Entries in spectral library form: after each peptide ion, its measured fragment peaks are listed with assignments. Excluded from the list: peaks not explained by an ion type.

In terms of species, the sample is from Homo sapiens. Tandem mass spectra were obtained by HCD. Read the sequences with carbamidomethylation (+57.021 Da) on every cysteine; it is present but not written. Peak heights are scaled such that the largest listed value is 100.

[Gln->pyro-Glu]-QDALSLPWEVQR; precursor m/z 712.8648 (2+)
101.072 <1> <immonium Q>
173.128 <1> <int. LS-28>
175.119 <5> <y(1)>
183.113 <14> <int. LS-18>
201.123 <2> <int. LS>
254.150 <3> <int. ALS-18>
256.145 <2> <int. PW-28>
270.109 <2> <a(3)>
272.161 <1> <int. ALS>
284.140 <2> <int. PW>
286.152 <1> <y(2)-17>
298.104 <6> <b(3)>
303.178 <5> <y(2)>
383.193 <15> <a(4)>
402.247 <6> <y(3)>
407.715 <11> <y(6)^2+>
411.188 <12> <b(4)>
413.182 <4> <int. PWE>
464.257 <2> <y(7)^2+>
470.227 <1> <a(5)>
480.210 <29> <b(5)-18>
498.220 <12> <b(5)>
512.251 <2> <int. PWEV>
531.290 <5> <y(4)>
593.293 <2> <b(6)-18>
717.369 <4> <y(5)>
797.398 <3> <y(6)-17>
814.422 <100> <y(6)>
927.506 <10> <y(7)>
1014.538 <15> <y(8)>
Match confidence: 99%

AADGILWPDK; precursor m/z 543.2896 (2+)
115.088 <31> <a(2)>
129.103 <4> <y(1)-18>
130.087 <3> <y(1)-17>
143.083 <32> <b(2)>
143.119 <3> <int. GI-28>
147.114 <11> <y(1)>
159.093 <5> <immonium W>
171.114 <2> <int. GI>
187.073 <3> <int. AD>
213.088 <6> <int. PD>
244.095 <6> <int. ADG>
258.110 <6> <b(3)>
262.142 <12> <y(2)>
284.198 <4> <int. GIL>
286.142 <15> <int. DGI>
300.172 <4> <int. LW>
315.132 <13> <b(4)>
341.185 <6> <y(3)-18>
357.179 <6> <int. ADGI>
359.195 <100> <y(3)>
399.225 <7> <int. DGIL>
400.222 <14> <a(5)>
428.217 <6> <b(5)>
527.266 <4> <y(4)-18>
528.254 <5> <y(4)-17>
545.274 <35> <y(4)>
658.360 <30> <y(5)>
771.447 <5> <y(6)>
828.469 <16> <y(7)>
943.495 <28> <y(8)>
1014.530 <4> <y(9)>
Match confidence: 99%